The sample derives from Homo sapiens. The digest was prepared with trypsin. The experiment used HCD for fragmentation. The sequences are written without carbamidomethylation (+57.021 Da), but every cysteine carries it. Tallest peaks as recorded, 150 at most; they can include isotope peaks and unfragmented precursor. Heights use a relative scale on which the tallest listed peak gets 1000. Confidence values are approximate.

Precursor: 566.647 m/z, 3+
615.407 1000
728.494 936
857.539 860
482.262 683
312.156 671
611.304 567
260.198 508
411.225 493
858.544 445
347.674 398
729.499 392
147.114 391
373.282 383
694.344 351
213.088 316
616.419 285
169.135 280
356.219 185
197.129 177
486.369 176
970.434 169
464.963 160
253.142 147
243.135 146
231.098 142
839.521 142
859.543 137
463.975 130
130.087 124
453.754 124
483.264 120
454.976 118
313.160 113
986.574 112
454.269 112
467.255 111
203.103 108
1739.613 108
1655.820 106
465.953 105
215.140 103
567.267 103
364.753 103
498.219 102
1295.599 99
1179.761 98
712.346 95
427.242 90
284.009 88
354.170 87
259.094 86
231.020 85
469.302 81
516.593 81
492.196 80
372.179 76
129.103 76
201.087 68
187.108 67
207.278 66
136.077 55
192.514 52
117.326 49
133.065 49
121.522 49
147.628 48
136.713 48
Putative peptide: PVDVAETEELELLLK
Match probability: 0.99
Chemical formula: C76H128N16O27
Bond coverage: 13 of 14
Protein match: Ankyrin repeat domain-containing protein 12 (ANKRD12, Q6UB98)
Location: 287-301
Precursor neutral mass: 1696.919 Da
Residues whose order the peaks leave open: P1-V2
Fragment assignments:
147.114,y(1)
260.198,y(2)
373.282,y(3)
486.369,y(4)
615.407,y(5)
728.494,y(6)
364.753,y(6)++
857.539,y(7)
986.574,y(8)
197.129,b(2)
312.156,b(3)
411.225,b(4)
482.262,b(5)
611.304,b(6)
712.346,b(7)
970.434,b(9)
129.103,y(1)-H2O
130.087,y(1)-NH3
839.521,y(7)-H2O
694.344,b(7)-H2O
169.135,a(2)
454.269,a(5)
201.087,AE internal
203.103,ET-CO internal
213.088,ET-H2O internal
215.140,EL-CO internal
231.098,ET internal
243.135,EL internal
259.094,EE internal
354.170,EEL-H2O internal
356.219,LEL internal
372.179,EEL internal
469.302,LELL internal
313.160,b(3) M+1
483.264,b(5) M+1
729.499,y(6) M+1
858.544,y(7) M+1
859.543,y(7) M+2